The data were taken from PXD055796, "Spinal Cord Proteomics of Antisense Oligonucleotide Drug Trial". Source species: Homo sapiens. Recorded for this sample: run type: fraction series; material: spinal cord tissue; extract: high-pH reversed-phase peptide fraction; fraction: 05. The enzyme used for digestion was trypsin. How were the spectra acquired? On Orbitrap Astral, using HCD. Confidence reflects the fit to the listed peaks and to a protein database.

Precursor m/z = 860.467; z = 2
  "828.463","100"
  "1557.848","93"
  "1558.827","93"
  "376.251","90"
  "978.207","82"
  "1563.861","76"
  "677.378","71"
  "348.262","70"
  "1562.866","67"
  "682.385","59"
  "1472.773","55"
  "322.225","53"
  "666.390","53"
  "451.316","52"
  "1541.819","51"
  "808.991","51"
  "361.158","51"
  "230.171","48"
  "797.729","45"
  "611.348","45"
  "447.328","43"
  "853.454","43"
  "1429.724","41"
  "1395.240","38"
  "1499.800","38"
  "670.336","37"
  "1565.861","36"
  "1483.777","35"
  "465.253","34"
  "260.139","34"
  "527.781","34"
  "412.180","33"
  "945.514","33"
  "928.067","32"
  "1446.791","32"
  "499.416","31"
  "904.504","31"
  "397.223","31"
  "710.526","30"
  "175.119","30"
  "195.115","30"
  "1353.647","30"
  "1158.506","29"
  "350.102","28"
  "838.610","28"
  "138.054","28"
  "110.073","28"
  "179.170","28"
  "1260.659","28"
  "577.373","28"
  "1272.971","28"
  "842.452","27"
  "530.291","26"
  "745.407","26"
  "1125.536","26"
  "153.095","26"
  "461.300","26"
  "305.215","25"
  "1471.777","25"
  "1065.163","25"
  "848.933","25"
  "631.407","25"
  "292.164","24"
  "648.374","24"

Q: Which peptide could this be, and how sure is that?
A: (tmtpro)-AVSDM(ox)LTAC(cam)K(tmtpro)
Est. probability: 99%
Other candidates: nothing close

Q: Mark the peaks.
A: 305.22 = whole tag, 348.26 = a1, 376.25 = b1, 447.33 = a2, 451.32 = y1, 611.35 = y2, 677.38 = b4, 682.39 = y3, 828.46 = precursor-CH4SO²⁺